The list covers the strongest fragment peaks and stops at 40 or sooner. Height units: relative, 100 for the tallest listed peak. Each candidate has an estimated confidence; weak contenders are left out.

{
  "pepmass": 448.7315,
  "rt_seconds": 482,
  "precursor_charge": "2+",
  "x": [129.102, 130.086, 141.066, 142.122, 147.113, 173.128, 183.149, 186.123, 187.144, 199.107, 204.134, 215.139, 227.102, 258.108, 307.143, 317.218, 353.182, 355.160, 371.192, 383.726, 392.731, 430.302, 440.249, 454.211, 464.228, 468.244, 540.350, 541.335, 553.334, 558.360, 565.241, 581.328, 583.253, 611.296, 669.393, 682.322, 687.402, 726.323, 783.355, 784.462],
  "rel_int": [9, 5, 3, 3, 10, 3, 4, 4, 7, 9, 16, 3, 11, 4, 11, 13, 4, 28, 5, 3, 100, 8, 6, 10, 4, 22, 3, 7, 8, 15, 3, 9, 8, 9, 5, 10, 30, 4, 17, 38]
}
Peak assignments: 129.102 is y1-18, 130.086 is y1-17, 147.113 is y1, 187.144 is a2, 215.139 is b2, 307.143 is y2, 454.211 is y3, 565.241 is y4-18, 583.253 is y4, 682.322 is y5
First choice: ITVEFC[Carbamidomethyl]K [high]
Molecular formula: C40H65N9O12S
Precursor error: +1.2 ppm
Cleavages seen: 5 of 6
Residues whose order the peaks leave open: I1-T2

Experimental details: Protease used: trypsin. The instrument used was Orbitrap Fusion Lumos.